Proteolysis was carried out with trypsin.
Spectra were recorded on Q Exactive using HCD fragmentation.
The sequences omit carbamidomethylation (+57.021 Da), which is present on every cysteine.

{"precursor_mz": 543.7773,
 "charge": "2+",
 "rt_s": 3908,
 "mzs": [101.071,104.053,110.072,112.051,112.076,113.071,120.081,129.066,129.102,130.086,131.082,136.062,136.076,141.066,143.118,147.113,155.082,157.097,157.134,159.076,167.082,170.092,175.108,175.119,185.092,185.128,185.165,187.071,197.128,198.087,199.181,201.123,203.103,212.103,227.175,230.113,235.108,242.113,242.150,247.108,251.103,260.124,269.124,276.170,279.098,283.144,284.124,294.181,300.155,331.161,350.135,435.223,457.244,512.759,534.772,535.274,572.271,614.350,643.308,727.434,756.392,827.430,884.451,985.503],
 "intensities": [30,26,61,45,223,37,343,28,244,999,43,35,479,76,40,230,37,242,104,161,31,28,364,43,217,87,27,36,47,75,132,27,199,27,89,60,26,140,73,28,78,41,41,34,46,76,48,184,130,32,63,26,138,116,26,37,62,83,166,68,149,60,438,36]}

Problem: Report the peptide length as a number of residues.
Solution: 10 residues in total.

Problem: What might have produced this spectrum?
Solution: TTGALADYFK 0.99

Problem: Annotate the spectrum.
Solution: y1-NH3 = 130.086, imm Y = 136.076, y8 = 884.451, a2 = 175.108, imm F = 120.081, y1-H2O = 129.102, y1 = 147.113, b2-H2O = 185.092, b2 = 203.103, y2 = 294.181, y5 = 643.308, TG internal = 159.076, y6 = 756.392, b3-H2O = 242.113, y3 = 457.244, LAD internal = 300.155, AL-CO internal = 157.134, AL internal = 185.128, DY-CO internal = 251.103, TG-H2O internal = 141.066, GAL internal = 242.150, ADY internal = 350.135, y4 = 572.271, y7 = 827.430, TGA internal = 230.113, DY internal = 279.098, TG-CO internal = 131.082, b3 = 260.124, y9 = 985.503, AD internal = 187.071, y2-H2O = 276.170, b4 = 331.161, GA-CO internal = 101.071, GA internal = 129.066, TGA-H2O internal = 212.103, precursor-H2O++ = 534.772